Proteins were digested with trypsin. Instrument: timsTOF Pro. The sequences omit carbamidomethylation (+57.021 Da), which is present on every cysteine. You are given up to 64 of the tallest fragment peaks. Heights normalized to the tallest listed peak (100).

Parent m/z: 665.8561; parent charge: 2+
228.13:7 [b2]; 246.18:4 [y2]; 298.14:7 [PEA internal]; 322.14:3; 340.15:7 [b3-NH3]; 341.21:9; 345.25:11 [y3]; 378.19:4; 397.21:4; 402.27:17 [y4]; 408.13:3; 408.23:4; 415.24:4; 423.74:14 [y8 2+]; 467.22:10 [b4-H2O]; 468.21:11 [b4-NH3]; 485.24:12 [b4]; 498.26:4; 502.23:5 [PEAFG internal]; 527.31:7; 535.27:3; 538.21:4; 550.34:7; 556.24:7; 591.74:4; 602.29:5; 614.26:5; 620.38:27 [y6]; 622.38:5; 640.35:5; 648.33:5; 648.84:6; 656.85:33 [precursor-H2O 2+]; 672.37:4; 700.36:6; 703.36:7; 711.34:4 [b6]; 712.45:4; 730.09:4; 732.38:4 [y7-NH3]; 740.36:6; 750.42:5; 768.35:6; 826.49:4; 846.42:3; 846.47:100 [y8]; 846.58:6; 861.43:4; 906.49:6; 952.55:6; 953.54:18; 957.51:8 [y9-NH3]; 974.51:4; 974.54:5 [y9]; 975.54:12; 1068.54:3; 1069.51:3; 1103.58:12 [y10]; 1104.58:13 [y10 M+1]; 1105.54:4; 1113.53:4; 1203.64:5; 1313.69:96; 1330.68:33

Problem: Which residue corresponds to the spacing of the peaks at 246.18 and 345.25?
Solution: Observed 99.07, residue mass 99.07, matched to valine (V).

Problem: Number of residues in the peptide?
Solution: It has 12 residues.

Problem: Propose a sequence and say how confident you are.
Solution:
1) QVEQPEAFGVVK - 0.99